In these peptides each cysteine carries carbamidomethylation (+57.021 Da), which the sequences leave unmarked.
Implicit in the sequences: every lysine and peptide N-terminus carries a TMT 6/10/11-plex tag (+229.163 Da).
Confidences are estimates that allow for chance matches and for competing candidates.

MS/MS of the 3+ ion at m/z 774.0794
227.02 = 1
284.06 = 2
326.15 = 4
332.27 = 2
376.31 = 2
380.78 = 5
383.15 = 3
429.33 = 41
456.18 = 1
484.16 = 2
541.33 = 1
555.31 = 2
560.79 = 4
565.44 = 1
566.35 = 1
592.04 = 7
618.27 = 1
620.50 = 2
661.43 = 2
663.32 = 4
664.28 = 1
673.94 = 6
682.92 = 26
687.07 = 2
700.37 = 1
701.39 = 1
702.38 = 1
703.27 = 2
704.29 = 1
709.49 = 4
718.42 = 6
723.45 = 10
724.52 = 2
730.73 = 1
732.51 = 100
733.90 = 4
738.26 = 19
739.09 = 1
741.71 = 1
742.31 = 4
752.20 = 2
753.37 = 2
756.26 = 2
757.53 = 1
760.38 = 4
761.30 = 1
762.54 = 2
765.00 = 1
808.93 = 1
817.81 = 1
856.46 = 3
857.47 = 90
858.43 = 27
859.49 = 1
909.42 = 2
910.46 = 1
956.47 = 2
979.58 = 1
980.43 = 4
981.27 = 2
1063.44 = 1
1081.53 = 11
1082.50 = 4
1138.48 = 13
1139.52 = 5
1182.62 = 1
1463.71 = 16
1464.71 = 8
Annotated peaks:
mz,ion
663.32,y3
760.38,y4
380.78,y4(2+)
857.47,y5
429.33,y5(2+)
1182.62,y8
592.04,y8(2+)
762.54,b5
909.42,b6
980.43,b7
1081.53,b8
1138.48,b9
682.92,b11(2+)
1463.71,b12
732.51,b12(2+)
742.31,y4-H2O
560.79,b9-H2O(2+)
673.94,b11-H2O(2+)
723.45,b12-H2O(2+)
664.28,y3 isotope
761.30,y4 isotope
858.43,y5 isotope
910.46,b6 isotope
981.27,b7 isotope
1082.50,b8 isotope
1139.52,b9 isotope
1464.71,b12 isotope
First choice: TQTTTM[Oxidation]ATGPEVPPPW[Trp->Kynurenin]K (0.90)
Formula: C97[13C]8H168N22[15N]2O32S; Calculated monoisotopic mass: 2319.2186 Da; Intensity explained: 81%; Cleavages seen: 9 of 16; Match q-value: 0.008

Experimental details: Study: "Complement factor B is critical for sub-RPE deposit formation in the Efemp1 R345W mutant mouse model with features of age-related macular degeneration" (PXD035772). Biological source: Mus musculus. Enzyme: trypsin. Spectra from Orbitrap Fusion Lumos, fragmentation method CID. MS2 resolution: low (0.5 m/z tolerance).